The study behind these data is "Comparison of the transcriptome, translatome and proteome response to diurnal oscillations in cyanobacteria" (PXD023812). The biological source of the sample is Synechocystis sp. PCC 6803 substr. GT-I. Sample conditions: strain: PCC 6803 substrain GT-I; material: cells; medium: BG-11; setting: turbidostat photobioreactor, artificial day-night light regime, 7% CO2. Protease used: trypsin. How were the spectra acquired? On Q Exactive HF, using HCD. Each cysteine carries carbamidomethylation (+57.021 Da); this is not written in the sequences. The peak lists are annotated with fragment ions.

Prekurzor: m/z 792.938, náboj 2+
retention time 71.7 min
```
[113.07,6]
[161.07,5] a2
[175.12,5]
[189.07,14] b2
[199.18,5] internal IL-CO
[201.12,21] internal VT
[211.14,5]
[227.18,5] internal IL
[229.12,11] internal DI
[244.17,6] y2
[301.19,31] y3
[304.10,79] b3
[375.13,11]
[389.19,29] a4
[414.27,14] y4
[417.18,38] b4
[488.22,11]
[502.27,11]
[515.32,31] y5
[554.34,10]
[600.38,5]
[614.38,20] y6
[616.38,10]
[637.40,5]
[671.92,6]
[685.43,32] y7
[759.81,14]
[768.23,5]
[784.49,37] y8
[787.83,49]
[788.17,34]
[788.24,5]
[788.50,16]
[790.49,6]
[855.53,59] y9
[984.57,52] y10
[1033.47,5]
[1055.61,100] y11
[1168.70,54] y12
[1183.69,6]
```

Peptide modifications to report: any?
None to report.

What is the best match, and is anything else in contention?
{"GMDILAEAVAVTLGPK": "99%"}